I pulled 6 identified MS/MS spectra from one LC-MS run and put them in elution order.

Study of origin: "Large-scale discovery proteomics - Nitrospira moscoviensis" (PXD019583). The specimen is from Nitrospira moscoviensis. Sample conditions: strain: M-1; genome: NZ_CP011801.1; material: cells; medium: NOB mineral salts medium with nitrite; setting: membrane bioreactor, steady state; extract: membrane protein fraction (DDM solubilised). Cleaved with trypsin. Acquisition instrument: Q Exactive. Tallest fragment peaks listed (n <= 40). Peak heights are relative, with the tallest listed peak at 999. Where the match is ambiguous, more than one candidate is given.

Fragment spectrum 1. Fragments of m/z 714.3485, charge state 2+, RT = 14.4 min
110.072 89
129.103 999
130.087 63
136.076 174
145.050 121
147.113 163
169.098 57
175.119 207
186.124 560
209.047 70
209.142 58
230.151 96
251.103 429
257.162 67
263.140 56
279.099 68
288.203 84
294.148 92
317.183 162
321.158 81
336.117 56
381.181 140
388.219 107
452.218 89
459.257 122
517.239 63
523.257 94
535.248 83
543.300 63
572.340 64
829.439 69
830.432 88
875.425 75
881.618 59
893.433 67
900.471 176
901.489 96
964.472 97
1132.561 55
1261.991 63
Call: DYGKAEQLAASM[+15.9949]K [0.99]
PTMs: oxidation on M12
Chemical formula: C60H98N16O22S
Theoretical neutral mass: 1426.6762 Da
Protein match: DUF4398 domain-containing protein (NITMOv2_0279, A0A0K2G6Y9)
Species: Nitrospira moscoviensis
Ions assigned:
110.072 89 ?
129.103 999 y1-H2O
130.087 63 y1-NH3
136.076 174 Imm-Y
145.050 121 ?
147.113 163 y1
169.098 57 ?
175.119 207 ?
186.124 560 ?
209.047 70 ?
209.142 58 ?
230.151 96 y2-CH4SO
251.103 429 a2
257.162 67 GKA internal
263.140 56 ?
279.099 68 b2
288.203 84 ?
294.148 92 y2
317.183 162 y3-CH4SO
321.158 81 ?
336.117 56 b3
381.181 140 y3
388.219 107 y4-CH4SO
452.218 89 y4
459.257 122 y5-CH4SO
517.239 63 b5-H2O
523.257 94 y5
535.248 83 b5
543.300 63 ?
572.340 64 y6-CH4SO
829.439 69 y8-CH4SO
830.432 88 ?
875.425 75 y8-H2O
881.618 59 ?
893.433 67 y8
900.471 176 ?
901.489 96 ?
964.472 97 y9
1132.561 55 y11-NH3
1261.991 63 ?

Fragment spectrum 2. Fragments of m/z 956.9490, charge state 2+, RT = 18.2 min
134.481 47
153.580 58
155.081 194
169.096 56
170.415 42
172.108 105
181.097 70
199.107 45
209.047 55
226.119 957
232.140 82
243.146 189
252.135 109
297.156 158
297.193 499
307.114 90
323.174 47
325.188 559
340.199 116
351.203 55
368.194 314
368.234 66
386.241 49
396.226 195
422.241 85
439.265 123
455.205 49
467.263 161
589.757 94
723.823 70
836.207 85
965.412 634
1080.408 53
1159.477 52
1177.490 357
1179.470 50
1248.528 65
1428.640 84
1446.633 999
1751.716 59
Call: AAPGAVPTAPDGMNASGSEGR [0.90]
PTMs: none
Chemical formula: C77H125N25O30S
Theoretical neutral mass: 1911.8745 Da
Protein match: Peptidoglycan-associated protein (pal, A0A0K2GHI3)
Species: Nitrospira moscoviensis
Ions assigned:
134.481 47 ?
153.580 58 ?
155.081 194 PG internal
169.096 56 AP internal
170.415 42 ?
172.108 105 ?
181.097 70 PT-H2O internal
199.107 45 PT internal
209.047 55 ?
226.119 957 APG internal
232.140 82 y2
243.146 189 ?
252.135 109 ?
297.156 158 b4
297.193 499 ?
307.114 90 ?
323.174 47 ?
325.188 559 PGAV internal
340.199 116 a5
351.203 55 ?
368.194 314 b5
368.234 66 ?
386.241 49 ?
396.226 195 ?
422.241 85 PGAVP internal
439.265 123 a6
455.205 49 ?
467.263 161 b6
589.757 94 ?
723.823 70 y15^2+
836.207 85 ?
965.412 634 y10
1080.408 53 ?
1159.477 52 y12-H2O
1177.490 357 y12
1179.470 50 ?
1248.528 65 y13
1428.640 84 ?
1446.633 999 y15
1751.716 59 ?

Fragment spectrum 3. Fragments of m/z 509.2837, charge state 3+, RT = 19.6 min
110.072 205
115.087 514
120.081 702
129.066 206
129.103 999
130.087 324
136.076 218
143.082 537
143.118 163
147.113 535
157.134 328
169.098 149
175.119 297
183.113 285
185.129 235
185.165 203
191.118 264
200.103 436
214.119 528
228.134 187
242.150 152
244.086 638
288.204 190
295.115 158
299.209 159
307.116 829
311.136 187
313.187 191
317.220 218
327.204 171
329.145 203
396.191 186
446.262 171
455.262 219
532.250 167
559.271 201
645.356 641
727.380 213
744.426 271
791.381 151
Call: AAALQAQQVAQEAVK [0.99]
PTMs: none
Chemical formula: C65H112N20O22
Theoretical neutral mass: 1524.8260 Da
Protein match: DUF4398 domain-containing protein (NITMOv2_0279, A0A0K2G6Y9)
Species: Nitrospira moscoviensis
Ions assigned:
110.072 205 ?
115.087 514 a2
120.081 702 ?
129.066 206 ?
129.103 999 y1-H2O
130.087 324 y1-NH3
136.076 218 ?
143.082 537 b2
143.118 163 ?
147.113 535 y1
157.134 328 ?
169.098 149 ?
175.119 297 ?
183.113 285 ?
185.129 235 ?
185.165 203 ?
191.118 264 ?
200.103 436 ?
214.119 528 b3
228.134 187 ?
242.150 152 ?
244.086 638 ?
288.204 190 ?
295.115 158 ?
299.209 159 y3-H2O
307.116 829 ?
311.136 187 AQE-H2O internal
313.187 191 ALQ internal
317.220 218 y3
327.204 171 b4
329.145 203 AQE internal
396.191 186 ?
446.262 171 y4
455.262 219 b5
532.250 167 ?
559.271 201 ?
645.356 641 y6
727.380 213 ?
744.426 271 y7
791.381 151 ?

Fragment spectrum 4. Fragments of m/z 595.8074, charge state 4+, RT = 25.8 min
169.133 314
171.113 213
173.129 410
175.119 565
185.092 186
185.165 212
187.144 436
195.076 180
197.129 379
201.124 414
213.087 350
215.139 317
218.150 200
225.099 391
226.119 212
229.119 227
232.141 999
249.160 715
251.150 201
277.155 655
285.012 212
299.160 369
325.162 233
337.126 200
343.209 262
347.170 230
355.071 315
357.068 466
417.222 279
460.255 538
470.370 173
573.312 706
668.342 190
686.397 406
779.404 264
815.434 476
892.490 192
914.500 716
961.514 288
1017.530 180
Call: ETVSHTLGQFRDEGLIHIDGR [0.90]
PTMs: none
Chemical formula: C102H162N32O34
Theoretical neutral mass: 2379.1931 Da
Protein match: Transcriptional regulator (NITMOv2_4136, A0A0K2GHS5)
Species: Nitrospira moscoviensis
Ions assigned:
169.133 314 ?
171.113 213 ?
173.129 410 ?
175.119 565 y1
185.092 186 ?
185.165 212 ?
187.144 436 ?
195.076 180 ?
197.129 379 ?
201.124 414 ?
213.087 350 b2-H2O
215.139 317 ?
218.150 200 ?
225.099 391 ?
226.119 212 ?
229.119 227 ?
232.141 999 y2
249.160 715 ?
251.150 201 ?
277.155 655 ?
285.012 212 ?
299.160 369 y5^2+
325.162 233 ?
337.126 200 ?
343.209 262 ?
347.170 230 y3
355.071 315 ?
357.068 466 ?
417.222 279 ?
460.255 538 y4
470.370 173 ?
573.312 706 ?
668.342 190 ?
686.397 406 ?
779.404 264 ?
815.434 476 ?
892.490 192 ?
914.500 716 ?
961.514 288 ?
1017.530 180 b18^2+

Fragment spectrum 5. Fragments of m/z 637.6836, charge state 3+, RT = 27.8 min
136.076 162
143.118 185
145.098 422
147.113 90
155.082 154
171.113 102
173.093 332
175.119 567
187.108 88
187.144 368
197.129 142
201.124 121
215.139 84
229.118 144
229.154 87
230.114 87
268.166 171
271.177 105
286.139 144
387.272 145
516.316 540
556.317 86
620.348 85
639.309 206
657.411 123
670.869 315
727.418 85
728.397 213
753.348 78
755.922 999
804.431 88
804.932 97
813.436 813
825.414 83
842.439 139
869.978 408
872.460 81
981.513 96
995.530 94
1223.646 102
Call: ATLDGLTQLRNPDEVLR [0.99]
PTMs: none
Chemical formula: C81H139N25O28
Theoretical neutral mass: 1910.0221 Da
Protein match: Small ribosomal subunit protein uS5 (rpsE, A0A0K2G9K2)
Species: Nitrospira moscoviensis
Ions assigned:
136.076 162 ?
143.118 185 GL-CO internal
145.098 422 a2
147.113 90 ?
155.082 154 b2-H2O
171.113 102 GL internal
173.093 332 b2
175.119 567 y1
187.108 88 ?
187.144 368 TL-CO internal
197.129 142 TL-H2O internal
201.124 121 LD-CO internal
215.139 84 TL internal
229.118 144 LD internal
229.154 87 ?
230.114 87 TQ internal
268.166 171 b3-H2O
271.177 105 y2-NH3
286.139 144 LDG internal
387.272 145 y3
516.316 540 y4
556.317 86 y9^2+
620.348 85 y10^2+
639.309 206 ?
657.411 123 ?
670.869 315 y11^2+
727.418 85 y12^2+
728.397 213 y6
753.348 78 ?
755.922 999 y13^2+
804.431 88 y14-H2O^2+
804.932 97 y14-H2O^2+ M+1
813.436 813 y14^2+
825.414 83 y7-NH3
842.439 139 y7
869.978 408 y15^2+
872.460 81 ?
981.513 96 y8-NH3
995.530 94 ?
1223.646 102 ?

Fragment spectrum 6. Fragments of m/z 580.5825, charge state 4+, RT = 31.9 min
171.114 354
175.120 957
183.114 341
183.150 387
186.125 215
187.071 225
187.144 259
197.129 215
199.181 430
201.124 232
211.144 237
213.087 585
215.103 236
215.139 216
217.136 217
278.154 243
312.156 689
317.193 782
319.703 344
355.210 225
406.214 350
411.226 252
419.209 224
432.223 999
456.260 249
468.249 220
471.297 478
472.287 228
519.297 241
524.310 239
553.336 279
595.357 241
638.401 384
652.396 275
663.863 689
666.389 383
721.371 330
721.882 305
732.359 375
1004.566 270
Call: LKPDVVLLDIRLPDGSGVDAAR [0.90]
PTMs: none
Chemical formula: C102H175N29O32
Theoretical neutral mass: 2318.2958 Da
Protein match: Transcriptional regulatory protein DevR (DosR) (devR, A0A0K2G7M3)
Species: Nitrospira moscoviensis
Ions assigned:
171.114 354 ?
175.120 957 y1
183.114 341 ?
183.150 387 ?
186.125 215 ?
187.071 225 ?
187.144 259 ?
197.129 215 ?
199.181 430 ?
201.124 232 ?
211.144 237 ?
213.087 585 ?
215.103 236 ?
215.139 216 ?
217.136 217 ?
278.154 243 ?
312.156 689 PDV internal
317.193 782 y3
319.703 344 ?
355.210 225 ?
406.214 350 ?
411.226 252 PDVV internal
419.209 224 ?
432.223 999 y4
456.260 249 ?
468.249 220 ?
471.297 478 ?
472.287 228 ?
519.297 241 ?
524.310 239 PDVVL internal
553.336 279 b5
595.357 241 ?
638.401 384 ?
652.396 275 b6
663.863 689 y13^2+
666.389 383 ?
721.371 330 y14^2+
721.882 305 ?
732.359 375 y8
1004.566 270 ?